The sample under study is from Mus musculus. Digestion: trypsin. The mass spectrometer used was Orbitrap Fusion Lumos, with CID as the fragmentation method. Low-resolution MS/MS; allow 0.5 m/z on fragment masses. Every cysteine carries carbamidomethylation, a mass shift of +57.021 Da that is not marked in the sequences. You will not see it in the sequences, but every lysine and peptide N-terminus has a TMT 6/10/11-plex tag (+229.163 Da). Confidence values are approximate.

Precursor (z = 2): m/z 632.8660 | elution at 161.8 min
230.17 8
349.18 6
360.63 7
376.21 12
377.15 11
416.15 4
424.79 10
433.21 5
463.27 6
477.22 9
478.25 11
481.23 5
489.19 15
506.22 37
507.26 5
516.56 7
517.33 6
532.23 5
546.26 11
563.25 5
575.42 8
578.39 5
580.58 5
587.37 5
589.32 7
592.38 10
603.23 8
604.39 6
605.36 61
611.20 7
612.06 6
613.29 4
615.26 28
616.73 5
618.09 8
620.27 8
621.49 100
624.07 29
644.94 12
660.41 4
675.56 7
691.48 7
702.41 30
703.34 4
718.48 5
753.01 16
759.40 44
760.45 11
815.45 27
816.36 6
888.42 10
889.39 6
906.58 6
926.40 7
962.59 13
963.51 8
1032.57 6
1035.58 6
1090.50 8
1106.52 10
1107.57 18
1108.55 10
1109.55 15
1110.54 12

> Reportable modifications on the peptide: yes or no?
The answer is no.

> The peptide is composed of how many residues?
Peptide length = 8 residues.

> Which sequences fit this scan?
* FEPVLFQR: very high

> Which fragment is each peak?
759.40: y6
506.22: b2
702.41: b4
624.07: precursor-H2O 2+
815.45: b5
489.19: b2-NH3
962.59: b6
760.45: y6 M+1
546.26: y4-NH3
377.15: b1
478.25: a2
888.42: y7
1090.50: b7
603.23: b3
963.51: b6 M+1
575.42: a3
816.36: b5 M+1
349.18: a1
889.39: y7 M+1
563.25: y4
507.26: b2 M+1
433.21: y3-NH3
703.34: b4 M+1